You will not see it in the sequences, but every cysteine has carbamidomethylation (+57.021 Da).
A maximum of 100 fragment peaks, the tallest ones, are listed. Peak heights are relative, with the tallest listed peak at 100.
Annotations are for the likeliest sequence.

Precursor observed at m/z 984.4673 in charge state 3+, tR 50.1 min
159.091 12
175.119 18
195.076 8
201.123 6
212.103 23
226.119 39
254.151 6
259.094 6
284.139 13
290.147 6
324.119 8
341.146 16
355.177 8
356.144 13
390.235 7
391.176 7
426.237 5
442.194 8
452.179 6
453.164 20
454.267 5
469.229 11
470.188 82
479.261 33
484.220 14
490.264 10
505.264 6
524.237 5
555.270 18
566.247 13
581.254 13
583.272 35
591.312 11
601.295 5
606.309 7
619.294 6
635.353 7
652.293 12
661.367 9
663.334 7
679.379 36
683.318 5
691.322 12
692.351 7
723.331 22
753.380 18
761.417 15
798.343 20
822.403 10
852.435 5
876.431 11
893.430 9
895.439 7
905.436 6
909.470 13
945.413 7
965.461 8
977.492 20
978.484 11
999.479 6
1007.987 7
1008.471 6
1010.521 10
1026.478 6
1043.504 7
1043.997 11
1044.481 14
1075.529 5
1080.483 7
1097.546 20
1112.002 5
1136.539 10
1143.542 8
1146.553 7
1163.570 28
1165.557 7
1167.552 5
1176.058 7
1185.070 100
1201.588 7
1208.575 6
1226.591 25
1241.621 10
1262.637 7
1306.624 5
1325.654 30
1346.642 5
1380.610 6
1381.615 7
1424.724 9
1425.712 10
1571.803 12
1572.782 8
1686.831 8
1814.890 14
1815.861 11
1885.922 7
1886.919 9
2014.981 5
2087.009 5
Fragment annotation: 159.091 Imm-W, 195.076 b2-NH3, 212.103 b2, 259.094 internal-EE, 284.139 internal-PW, 324.119 b3-NH3, 341.146 b3, 355.177 internal-PWA, 356.144 internal-PEE, 390.235 y3, 442.194 a4, 452.179 b4-H2O, 453.164 b4-NH3, 469.229 internal-PEEI, 470.188 b4, 484.220 internal-PWAE, 505.264 y4, 566.247 b5-NH3, 583.272 b5, 606.309 y5, 663.334 y12^2, 753.380 y6, 852.435 y7, 909.470 y8, 999.479 y19-NH3^2, 1007.987 y19^2, 1010.521 y9, 1043.504 y20^2, 1043.997 y20^2 13C, 1097.546 y10, 1136.539 y21^2, 1176.058 y22-H2O^2, 1185.070 y22^2, 1208.575 y11-H2O, 1226.591 y11, 1241.621 y23^2, 1325.654 y12, 1380.610 b13, 1381.615 b13 13C, 1424.724 y13, 1571.803 y14, 1686.831 y15, 1814.890 y17, 1885.922 y18, 1886.919 y18 13C, 2014.981 y19
Ranked matches: {"NPEEIPWAEAGADFVVESTGVFTDKDK": 0.99}
PTMs: none; Monoisotopic mass: 2950.3872 Da; Bond coverage: 22 of 26; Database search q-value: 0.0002; Precursor neutral mass: 2950.380 Da

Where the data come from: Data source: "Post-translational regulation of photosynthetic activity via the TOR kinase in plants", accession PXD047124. The sample was obtained from Nicotiana benthamiana. Conditions of this sample: material: leaf; treatment: biotin labelling; time: 2 h; extract: streptavidin enrichment of biotinylated proteins. The protease used was trypsin. Run on Q Exactive, fragmented with HCD.